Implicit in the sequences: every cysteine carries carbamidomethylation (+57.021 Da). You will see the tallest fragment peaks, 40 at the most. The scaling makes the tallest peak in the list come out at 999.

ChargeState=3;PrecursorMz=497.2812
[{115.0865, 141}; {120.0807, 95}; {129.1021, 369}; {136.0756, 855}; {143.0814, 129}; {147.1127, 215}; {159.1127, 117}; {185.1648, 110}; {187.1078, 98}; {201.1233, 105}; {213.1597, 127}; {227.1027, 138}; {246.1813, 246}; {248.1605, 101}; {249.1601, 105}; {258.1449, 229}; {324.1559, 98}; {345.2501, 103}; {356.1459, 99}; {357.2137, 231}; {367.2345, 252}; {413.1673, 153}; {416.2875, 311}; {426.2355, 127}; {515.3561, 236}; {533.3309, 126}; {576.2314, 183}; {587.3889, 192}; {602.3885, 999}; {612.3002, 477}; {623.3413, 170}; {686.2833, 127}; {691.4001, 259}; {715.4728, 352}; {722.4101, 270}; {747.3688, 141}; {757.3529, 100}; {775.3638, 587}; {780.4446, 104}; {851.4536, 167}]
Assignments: no assignments
Assignment: unknown
Measured neutral mass: 1488.822 Da

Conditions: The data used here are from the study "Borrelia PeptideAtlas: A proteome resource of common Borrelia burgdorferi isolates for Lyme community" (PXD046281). The sample comes from Borreliella burgdorferi.